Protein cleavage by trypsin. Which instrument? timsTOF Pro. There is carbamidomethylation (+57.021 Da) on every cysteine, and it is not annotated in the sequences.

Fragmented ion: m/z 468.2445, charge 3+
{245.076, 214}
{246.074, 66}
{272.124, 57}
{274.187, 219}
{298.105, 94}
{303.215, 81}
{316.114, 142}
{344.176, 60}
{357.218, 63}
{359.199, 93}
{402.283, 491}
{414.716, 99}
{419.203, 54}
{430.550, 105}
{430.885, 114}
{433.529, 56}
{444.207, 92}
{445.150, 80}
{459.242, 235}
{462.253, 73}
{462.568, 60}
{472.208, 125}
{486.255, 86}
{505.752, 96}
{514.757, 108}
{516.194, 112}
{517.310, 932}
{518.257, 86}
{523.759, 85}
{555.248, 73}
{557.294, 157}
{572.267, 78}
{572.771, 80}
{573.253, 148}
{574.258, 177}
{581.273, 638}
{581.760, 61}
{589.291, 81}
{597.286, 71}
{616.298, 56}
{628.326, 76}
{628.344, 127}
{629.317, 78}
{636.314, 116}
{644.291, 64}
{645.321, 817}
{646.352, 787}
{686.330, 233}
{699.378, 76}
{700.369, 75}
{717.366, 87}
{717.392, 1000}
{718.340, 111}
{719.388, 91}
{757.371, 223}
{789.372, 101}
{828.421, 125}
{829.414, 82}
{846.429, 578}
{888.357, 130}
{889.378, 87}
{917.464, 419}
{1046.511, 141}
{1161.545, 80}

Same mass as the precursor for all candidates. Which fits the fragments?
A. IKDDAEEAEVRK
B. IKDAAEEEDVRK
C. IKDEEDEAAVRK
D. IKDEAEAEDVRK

D = IKDEAEAEDVRK. b and y ions matched in the spectrum: 8 for A, 12 for B, 11 for C and 19 for D.

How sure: confident, 99%
Matched peaks:
y2 +RK: 303.22
y3 +V: 402.28
y4 +D: 517.31
y5 +E: 646.35
y6 +A: 717.39
y6 2+: 359.20
y7 +E: 846.43
y8 +A: 917.46
y8 2+: 459.24
y9 +E: 1046.51
y9 2+: 523.76
y10 +D: 1161.55
y10 2+: 581.27
y11 2+ +K: 645.32
y11 3+: 430.55
b3 +IKD: 357.22
b4 +E: 486.26
b5 +A: 557.29
b6 +E: 686.33
b7 +A: 757.37
y5-H2O: 628.34
y6-H2O: 699.38
y6-NH3: 700.37
y7-H2O: 828.42
y7-NH3: 829.41
y7-H2O 2+: 414.72
y9-H2O 2+: 514.76
y10-H2O 2+: 572.27
y11-H2O 2+: 636.31
prec-NH3 3+: 462.57
int(DE): 245.08
int(AEA): 272.12
int(DEA-H2O): 298.11
int(DEA): 316.11
int(KDEA): 444.21
y11 3+ 13C: 430.89
y10-H2O 2+ 13C: 572.77